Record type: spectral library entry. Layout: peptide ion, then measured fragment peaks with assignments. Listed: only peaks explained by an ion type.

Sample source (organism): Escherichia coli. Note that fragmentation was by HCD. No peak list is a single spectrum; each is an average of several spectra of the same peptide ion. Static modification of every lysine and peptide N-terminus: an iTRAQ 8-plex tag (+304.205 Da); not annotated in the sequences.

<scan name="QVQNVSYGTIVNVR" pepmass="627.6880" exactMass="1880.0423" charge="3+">
<mzs>101.072 136.077 158.093 175.120 186.125 214.120 223.109 228.136 243.111 251.104 257.162 274.189 305.211 342.180 371.202 388.231 405.276 433.271 487.303 504.346 532.340 600.388 660.400 701.436 740.448 758.458 774.443 873.513 921.522 942.534 960.541 990.544 1008.555</mzs>
<intensities>247 667 58 301 144 145 206 110 103 53 57 52 106 59 68 126 75 1000 259 78 383 116 267 109 60 437 379 70 207 87 51 73 386</intensities>
<annotation>"Imm-Q" "Imm-Y" "y1-NH3" "y1" "int NV-CO" "int NV" "int SY-CO" "int VQ" "int QN" "int SY" "y2-NH3" "y2" "tag ion" "int VQN" "y3-NH3" "y3" "a1" "b1" "y4" "a2" "b2" "y5" "b3" "y6" "y7-H2O" "y7" "b4" "b5" "y8" "b6-H2O" "b6" "y9-H2O" "y9"</annotation>
</scan>
Probability correct: 99%

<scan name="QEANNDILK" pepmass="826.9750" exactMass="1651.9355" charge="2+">
<mzs>305.212 344.125 405.276 415.163 433.271 451.318 534.318 562.313 564.405 633.353 677.488 747.398 792.515 818.465 861.439 906.557 959.438 976.468 1089.552 1091.642 1185.611 1202.637 1220.670</mzs>
<intensities>355 119 148 74 1000 864 115 458 314 258 221 205 79 180 146 68 124 749 322 117 73 245 178</intensities>
<annotation>"tag ion" "int NND" "a1" "int ANND" "b1" "y1" "a2" "b2" "y2" "b3" "y3" "b4" "y4" "p-NH3²⁺" "b5" "y5" "b6-NH3" "b6" "b7" "y7" "b8-NH3" "b8" "y8"</annotation>
</scan>
Probability correct: 99%

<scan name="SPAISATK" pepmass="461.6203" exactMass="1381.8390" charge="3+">
<mzs>276.686 303.199 305.210 346.714 392.242 451.316 532.338 552.365 560.333 605.391 623.404 645.425 673.419 692.424 710.433 742.440</mzs>
<intensities>78 70 214 42 712 526 224 379 1000 51 117 44 97 70 178 101</intensities>
<annotation>"y2²⁺" "y3-H2O²⁺" "tag ion" "y4-H2O²⁺" "b1" "y1" "a3" "y2" "b3" "y3-H2O" "y3" "a4" "b4" "y4-H2O" "y4" "b5-H2O"</annotation>
</scan>
Probability correct: 99%

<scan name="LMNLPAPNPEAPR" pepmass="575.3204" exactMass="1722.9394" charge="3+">
<mzs>102.056 104.054 141.103 169.098 175.120 184.110 212.105 227.104 246.092 255.147 272.174 285.158 298.142 305.212 326.185 343.211 390.302 390.706 418.297 472.256 521.343 549.339 552.281 569.309 635.387 663.382 683.352 748.472 776.468 780.406 851.443 944.560 948.497</mzs>
<intensities>55 250 280 151 185 156 476 79 107 208 141 115 111 193 63 265 90 79 772 76 54 364 69 682 91 1000 125 99 286 562 115 51 563</intensities>
<annotation>"Imm-E" "Imm-M" "int PA-CO" "int PA" "y1" "int PN-CO" "int PN" "int PE" "int MN" "y2-NH3" "y2" "y5²⁺" "int PEA" "tag ion" "y3-NH3" "y3" "a1" "y7²⁺" "b1" "y4" "a2" "b2" "y5-NH3" "y5" "a3" "b3" "y6" "a4" "b4" "y7" "y8" "b6" "y9"</annotation>
</scan>
Probability correct: 99%